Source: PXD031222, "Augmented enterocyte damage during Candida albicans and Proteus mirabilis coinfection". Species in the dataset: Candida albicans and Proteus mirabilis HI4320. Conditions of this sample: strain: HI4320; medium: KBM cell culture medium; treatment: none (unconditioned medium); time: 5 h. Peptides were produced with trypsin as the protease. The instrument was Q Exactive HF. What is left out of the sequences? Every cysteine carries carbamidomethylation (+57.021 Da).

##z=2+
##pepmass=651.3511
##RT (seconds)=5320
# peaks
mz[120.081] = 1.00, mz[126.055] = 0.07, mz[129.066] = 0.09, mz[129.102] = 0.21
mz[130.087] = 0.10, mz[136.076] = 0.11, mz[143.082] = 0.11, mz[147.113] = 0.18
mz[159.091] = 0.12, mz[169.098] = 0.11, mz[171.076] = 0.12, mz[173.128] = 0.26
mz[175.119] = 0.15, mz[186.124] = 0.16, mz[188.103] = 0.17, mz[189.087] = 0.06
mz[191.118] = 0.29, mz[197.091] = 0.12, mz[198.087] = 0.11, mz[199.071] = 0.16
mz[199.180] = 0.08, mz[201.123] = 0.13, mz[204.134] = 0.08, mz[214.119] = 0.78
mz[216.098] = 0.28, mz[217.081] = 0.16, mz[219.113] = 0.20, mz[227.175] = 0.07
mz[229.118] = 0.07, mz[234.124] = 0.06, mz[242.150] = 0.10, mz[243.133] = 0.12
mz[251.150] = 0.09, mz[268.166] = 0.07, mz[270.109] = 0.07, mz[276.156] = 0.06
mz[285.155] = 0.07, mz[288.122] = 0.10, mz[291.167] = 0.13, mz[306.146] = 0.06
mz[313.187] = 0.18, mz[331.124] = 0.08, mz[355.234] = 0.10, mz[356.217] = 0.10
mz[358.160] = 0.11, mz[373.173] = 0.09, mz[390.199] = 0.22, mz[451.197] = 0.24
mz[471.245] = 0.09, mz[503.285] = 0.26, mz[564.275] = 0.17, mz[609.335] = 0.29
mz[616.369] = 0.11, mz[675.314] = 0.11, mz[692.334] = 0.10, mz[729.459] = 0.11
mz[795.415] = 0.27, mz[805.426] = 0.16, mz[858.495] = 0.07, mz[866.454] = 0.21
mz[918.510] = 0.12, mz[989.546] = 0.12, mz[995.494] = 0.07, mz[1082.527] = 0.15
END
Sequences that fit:
1. NTDLELIINEK: 99%
PTMs: none; Theoretical neutral mass: 1300.6874 Da; Matched intensity: 25%; Cleavages seen: 9 of 10; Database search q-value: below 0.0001; Order not shown by the fragments: N1-T2
Assignments: 147.113 -> y1; 276.156 -> y2; 390.199 -> y3; 503.285 -> y4; 616.369 -> y5; 729.459 -> y6; 858.495 -> y7; 216.098 -> b2; 331.124 -> b3; 129.102 -> y1-H2O; 130.087 -> y1-NH3; 373.173 -> y3-NH3; 198.087 -> b2-H2O; 199.071 -> b2-NH3; 188.103 -> a2; 356.217 -> int. LEL; 358.160 -> int. DLE; 471.245 -> int. DLEL
Probably mixed in: FASEAWGTLYR/2 at m/z 650.82, with 175.119 -> y1; 219.113 -> b2; 306.146 -> b3; 609.335 -> y5; 795.415 -> y6; 866.454 -> y7; 995.494 -> y8; 1082.527 -> y9